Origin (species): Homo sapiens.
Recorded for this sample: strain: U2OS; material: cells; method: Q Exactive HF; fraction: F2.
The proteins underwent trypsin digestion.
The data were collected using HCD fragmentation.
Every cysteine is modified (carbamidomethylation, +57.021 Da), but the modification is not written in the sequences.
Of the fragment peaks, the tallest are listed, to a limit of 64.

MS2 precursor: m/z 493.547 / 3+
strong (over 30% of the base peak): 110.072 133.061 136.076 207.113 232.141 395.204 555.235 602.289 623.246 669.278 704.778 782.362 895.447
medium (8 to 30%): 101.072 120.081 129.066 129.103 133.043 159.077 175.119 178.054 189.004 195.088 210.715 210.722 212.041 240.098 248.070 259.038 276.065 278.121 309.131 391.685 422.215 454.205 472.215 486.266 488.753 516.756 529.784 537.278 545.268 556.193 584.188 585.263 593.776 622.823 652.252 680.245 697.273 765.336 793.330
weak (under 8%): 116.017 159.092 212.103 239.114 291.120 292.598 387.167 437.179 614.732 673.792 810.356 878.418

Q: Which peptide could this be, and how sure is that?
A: DCNGHLLNCYGR
P(correct): 99%

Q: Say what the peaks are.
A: 110.07 Imm-H, 133.04 Imm-C(cam), 136.08 Imm-Y, 175.12 y1, 195.09 int GH, 232.14 y2, 248.07 a2, 276.07 b2, 278.12 y4 2+, 292.60 b5 2+, 309.13 int NGH, 391.69 y6 2+, 395.20 y3, 422.22 int NGHL, 516.76 y8 2+, 545.27 y9 2+, 555.24 y4, 556.19 a5, 584.19 b5, 593.78 y10-NH3 2+, 602.29 y10 2+, 652.25 y5-NH3, 669.28 y5, 673.79 y11-NH3 2+, 680.25 b6-NH3, 697.27 b6, 765.34 y6-NH3, 782.36 y6, 793.33 b7-NH3, 810.36 b7, 878.42 y7-NH3, 895.45 y7

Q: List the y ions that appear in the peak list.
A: y1, y2, y3, y4, y5, y6, y7, y8, y9 and y10.